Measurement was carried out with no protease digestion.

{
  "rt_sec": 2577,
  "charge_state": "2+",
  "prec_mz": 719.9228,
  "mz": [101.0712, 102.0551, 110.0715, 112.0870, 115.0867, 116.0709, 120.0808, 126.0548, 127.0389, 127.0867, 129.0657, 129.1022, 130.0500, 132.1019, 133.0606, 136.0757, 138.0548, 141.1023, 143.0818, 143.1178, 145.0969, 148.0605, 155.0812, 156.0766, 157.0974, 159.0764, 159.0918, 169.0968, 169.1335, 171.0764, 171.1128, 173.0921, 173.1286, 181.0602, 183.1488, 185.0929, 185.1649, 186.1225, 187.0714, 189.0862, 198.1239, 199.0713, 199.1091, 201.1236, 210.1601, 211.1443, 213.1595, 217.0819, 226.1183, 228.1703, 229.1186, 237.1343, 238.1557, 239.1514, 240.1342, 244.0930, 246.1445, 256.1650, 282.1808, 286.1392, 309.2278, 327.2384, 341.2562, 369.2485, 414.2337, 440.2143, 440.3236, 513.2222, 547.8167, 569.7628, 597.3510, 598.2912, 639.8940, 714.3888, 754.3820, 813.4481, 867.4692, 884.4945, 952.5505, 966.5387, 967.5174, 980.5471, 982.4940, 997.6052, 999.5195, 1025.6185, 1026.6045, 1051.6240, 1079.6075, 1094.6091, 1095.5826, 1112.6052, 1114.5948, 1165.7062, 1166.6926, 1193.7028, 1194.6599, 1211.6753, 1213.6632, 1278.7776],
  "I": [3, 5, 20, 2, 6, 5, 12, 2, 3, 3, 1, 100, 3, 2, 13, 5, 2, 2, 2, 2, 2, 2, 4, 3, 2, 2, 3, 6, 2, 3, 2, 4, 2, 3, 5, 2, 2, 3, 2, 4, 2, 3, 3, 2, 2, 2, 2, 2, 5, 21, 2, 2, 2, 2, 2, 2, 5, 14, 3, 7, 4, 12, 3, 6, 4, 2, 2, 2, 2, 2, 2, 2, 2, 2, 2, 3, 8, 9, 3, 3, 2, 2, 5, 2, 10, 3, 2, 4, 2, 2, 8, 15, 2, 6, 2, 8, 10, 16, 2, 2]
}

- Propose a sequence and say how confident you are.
  VKVLDAVRGSPAIN
P(correct): 99%
Competing matches: none close

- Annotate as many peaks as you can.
  133.06	y1
246.14	y2
414.23	y4
714.39	y7
884.49	y9
999.52	y10
1112.61	y11
1211.68	y12
228.17	b2
327.24	b3
440.32	b4
1025.62	b10
1193.70	b12
597.35	b12(2+)
229.12	y2-NH3
867.47	y9-NH3
982.49	y10-NH3
1095.58	y11-NH3
210.16	b2-H2O
211.14	b2-NH3
309.23	b3-H2O
1165.71	a12
282.18	int(PAI)
286.14	int(DAV)
341.26	int(KVL)
112.09	imm. R-NH3